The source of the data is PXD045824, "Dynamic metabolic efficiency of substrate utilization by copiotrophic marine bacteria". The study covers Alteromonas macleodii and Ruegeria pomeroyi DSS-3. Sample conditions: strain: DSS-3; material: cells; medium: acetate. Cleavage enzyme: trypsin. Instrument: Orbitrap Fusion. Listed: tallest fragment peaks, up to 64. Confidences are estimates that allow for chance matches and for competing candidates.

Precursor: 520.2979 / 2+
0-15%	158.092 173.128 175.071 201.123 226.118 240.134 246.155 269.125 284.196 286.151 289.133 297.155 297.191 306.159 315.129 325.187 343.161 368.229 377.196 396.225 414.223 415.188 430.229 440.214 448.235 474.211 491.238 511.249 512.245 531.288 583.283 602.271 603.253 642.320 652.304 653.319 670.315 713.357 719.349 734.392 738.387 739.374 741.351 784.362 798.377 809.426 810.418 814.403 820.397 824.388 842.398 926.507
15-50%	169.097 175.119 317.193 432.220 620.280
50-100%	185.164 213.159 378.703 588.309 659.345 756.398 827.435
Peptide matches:
1. LVAPAGVDAAR - 99%
Modifications: none; Elemental formula: C45H78N14O14; Share of listed intensity explained: 79%; Bonds covered: 10 of 10; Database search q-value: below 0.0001; Measured neutral mass: 1038.581 Da; Order not shown by the fragments: none
Matched peaks:
175.119 y1
246.155 y2
317.193 y3
432.220 y4
531.288 y5
588.309 y6
659.345 y7
756.398 y8
378.703 y8++
827.435 y9
414.223 y9++
926.507 y10
213.159 b2
284.196 b3
158.092 y1-NH3
642.320 y7-NH3
738.387 y8-H2O
739.374 y8-NH3
809.426 y9-H2O
185.164 a2
169.097 int. AP
226.118 int. PAG
240.134 int. APA
297.155 int. APAG
325.187 int. PAGV
343.161 int. AGVD
440.214 int. PAGVD
511.249 int. PAGVDA
Likely interfering peptide: ERPEASATVENAMR (3+, m/z 520.92): b2 286.151, y2 306.159, y3 377.196, y4 491.238, b4 512.245, b5 583.283, y5 620.280, b6 670.315, y6 719.349, b7 741.351, y7 820.397, b8 842.398